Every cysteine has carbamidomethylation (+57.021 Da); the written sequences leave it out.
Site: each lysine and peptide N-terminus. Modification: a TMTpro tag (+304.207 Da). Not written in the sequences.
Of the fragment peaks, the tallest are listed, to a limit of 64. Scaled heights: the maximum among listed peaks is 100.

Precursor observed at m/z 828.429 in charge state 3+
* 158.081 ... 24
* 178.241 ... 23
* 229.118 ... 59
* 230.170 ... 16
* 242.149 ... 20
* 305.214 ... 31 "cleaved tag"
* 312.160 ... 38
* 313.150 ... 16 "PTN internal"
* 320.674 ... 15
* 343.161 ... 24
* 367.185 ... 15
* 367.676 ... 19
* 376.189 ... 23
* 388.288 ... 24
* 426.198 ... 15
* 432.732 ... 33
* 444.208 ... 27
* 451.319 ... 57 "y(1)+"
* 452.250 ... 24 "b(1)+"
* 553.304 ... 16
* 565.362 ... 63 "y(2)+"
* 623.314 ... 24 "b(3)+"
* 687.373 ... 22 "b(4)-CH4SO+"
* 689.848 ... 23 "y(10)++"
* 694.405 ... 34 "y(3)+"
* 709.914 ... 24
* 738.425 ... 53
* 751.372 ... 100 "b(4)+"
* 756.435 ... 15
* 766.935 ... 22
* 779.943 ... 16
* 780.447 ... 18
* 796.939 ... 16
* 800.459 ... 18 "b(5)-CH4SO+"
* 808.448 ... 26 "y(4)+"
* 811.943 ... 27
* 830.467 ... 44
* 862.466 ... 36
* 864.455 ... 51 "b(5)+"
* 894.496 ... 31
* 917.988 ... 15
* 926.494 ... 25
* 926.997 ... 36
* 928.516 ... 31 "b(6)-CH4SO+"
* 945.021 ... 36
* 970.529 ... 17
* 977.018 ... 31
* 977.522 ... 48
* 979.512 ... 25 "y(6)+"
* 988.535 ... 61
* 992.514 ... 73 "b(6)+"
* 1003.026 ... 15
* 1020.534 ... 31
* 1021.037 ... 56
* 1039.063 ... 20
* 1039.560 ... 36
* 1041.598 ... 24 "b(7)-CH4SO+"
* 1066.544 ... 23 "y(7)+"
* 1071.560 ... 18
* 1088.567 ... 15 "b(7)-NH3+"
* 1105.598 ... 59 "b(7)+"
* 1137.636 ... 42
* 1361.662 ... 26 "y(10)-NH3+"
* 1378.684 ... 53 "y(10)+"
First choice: M[+15.9949]NGQLQLPTNSGNNENK
Estimated confidence: 0.99
Not ruled out: none in contention
Theoretical neutral mass: 2482.2731 Da | Share of listed intensity explained: 41% | Bonds covered: 12 of 16 | Order not fixed by the main ion series: N2-G3, P8-N10, G12-N13

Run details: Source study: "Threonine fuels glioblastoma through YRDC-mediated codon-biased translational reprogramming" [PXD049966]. The sample was obtained from Homo sapiens. Experimental condition: strain: GSC456; material: glioblastoma stem cells; health: glioblastoma; fraction: 04. Peptides were produced with trypsin as the protease. MS/MS on Orbitrap Fusion Lumos, fragmentation by HCD.